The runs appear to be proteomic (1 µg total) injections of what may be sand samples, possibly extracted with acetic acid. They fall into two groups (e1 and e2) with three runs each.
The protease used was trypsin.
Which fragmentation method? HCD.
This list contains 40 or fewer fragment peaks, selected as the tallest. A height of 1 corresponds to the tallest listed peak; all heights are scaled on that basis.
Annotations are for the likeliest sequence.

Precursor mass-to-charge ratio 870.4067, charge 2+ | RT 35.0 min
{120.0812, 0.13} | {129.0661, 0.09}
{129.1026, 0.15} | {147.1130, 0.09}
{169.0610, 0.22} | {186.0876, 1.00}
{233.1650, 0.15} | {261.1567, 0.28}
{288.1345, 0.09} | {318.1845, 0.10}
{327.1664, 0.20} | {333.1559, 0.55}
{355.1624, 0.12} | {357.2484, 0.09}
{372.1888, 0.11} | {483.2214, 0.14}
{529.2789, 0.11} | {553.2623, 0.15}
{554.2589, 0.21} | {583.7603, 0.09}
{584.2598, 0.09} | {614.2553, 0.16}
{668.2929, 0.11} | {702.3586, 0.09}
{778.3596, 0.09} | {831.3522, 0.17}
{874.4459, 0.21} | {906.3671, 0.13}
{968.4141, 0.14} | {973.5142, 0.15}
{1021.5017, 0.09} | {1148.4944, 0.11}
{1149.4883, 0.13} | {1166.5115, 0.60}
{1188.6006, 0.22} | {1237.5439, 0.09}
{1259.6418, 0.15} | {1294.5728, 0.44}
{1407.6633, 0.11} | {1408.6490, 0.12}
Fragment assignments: 147.1130 (y1 +K); 261.1567 (y2 +N); 553.2623 (y4 +YE); 668.2929 (y5 +D); 831.3522 (y6 +Y); 968.4141 (y7 +H); 1166.5115 (y9 +PT); 583.7603 (y9++); 1237.5439 (y10 +A); 1294.5728 (y11 +G); 1407.6633 (y12 +L); 186.0876 (b2 +GQ); 333.1559 (b3 +F); 129.1026 (y1-H2O); 372.1888 (y3-H2O); 1148.4944 (y9-H2O); 1149.4883 (y9-NH3); 169.0610 (b2-NH3); 129.0661 (internal GA); 318.1845 (internal FLG); 327.1664 (internal GAPT); 614.2553 (internal PTHYD); 120.0812 (F immonium); 584.2598 (y9++ iso1)
ID: GQFLGAPTHYDYENK
Est. probability: 99%
Alternatives: nothing close
Formula: C79H110N20O25 | Theoretical neutral mass: 1738.7951 Da | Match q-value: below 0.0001 | Order taken from the database: G1-Q2, P7-T8, Y12-E13